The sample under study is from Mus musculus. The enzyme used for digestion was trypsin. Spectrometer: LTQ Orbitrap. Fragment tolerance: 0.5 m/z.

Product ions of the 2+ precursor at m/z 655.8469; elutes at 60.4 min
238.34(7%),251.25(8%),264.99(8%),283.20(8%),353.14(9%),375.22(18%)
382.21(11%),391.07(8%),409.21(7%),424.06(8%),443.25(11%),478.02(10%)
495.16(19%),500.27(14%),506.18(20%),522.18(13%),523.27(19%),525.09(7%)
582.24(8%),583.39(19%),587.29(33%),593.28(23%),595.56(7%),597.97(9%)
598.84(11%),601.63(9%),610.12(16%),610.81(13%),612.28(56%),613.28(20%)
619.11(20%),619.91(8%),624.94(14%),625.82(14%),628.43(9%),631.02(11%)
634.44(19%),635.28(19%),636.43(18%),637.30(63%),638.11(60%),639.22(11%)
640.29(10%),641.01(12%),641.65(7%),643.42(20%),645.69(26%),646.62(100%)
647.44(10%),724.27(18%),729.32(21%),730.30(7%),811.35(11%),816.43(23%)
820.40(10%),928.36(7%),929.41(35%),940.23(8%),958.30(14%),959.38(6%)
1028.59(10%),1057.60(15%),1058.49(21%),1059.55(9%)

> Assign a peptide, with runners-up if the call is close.
* NPAVLSAASFDGR[+6.0201] (firm)

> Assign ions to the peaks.
238.34  y2+
353.14  y3+
500.27  y4+
587.29  y5+
729.32  y7+
816.43  y8+
929.41  y9+
1028.59  y10+
598.84  y12++
283.20  b3+
382.21  b4+
495.16  b5+
582.24  b6+
724.27  b8+
811.35  b9+
958.30  b10+
264.99  b3-H2O+
646.62  precursor-H2O++
730.30  y7+ isotope
959.38  b10+ isotope